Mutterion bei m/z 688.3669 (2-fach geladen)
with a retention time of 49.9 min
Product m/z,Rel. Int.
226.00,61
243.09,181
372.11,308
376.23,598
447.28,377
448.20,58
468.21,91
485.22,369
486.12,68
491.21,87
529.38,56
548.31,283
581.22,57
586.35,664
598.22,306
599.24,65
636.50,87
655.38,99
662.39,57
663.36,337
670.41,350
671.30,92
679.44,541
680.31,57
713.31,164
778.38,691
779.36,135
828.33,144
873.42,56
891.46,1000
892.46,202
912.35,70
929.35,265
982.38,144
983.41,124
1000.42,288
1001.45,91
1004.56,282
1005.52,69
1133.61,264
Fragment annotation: 376.23 is y1 +K[TMT6plex]; 447.28 is y2 +A; 548.31 is y3 +T; 663.36 is y4 +D; 778.38 is y5 +D; 891.46 is y6 +L; 1004.56 is y7 +I; 1133.61 is y8 +E; 243.09 is b2 +NQ; 372.11 is b3 +E; 485.22 is b4 +I; 598.22 is b5 +L; 713.31 is b6 +D; 828.33 is b7 +D; 929.35 is b8 +T; 1000.42 is b9 +A; 873.42 is y6-H2O; 226.00 is b2-NH3; 468.21 is b4-NH3; 581.22 is b5-NH3; 912.35 is b8-NH3; 982.38 is b9-H2O; 679.44 is p-H2O++; 448.20 is y2 M+1; 486.12 is b4 M+1; 599.24 is b5 M+1; 779.36 is y5 M+1; 892.46 is y6 M+1; 1001.45 is b9 M+1; 1005.52 is y7 M+1
Best candidate: NQEILDDTAK[TMT6plex] - 99%
Chemical formula: C55[13C]4H99N14[15N]O22
Theoretical neutral mass: 1374.7194 Da
Cleavages seen: 8 of 9
Protein match: Transport and Golgi organization protein 1 homolog (MIA3, Q5JRA6)
Residues: 1275-1284
Observed mass: 1374.719 Da
Residues the ladder does not order: N1-Q2

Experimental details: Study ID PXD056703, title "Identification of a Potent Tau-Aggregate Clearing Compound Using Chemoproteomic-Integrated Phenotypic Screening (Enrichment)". This one is from Homo sapiens. The sample: strain: SH-SY5Y; material: cell lysate; extract: streptavidin enrichment of probe-labelled proteins. Cleavage enzyme: trypsin. Instrument = Orbitrap Fusion Lumos; fragmentation = CID. MS2 resolution: low (0.5 m/z tolerance).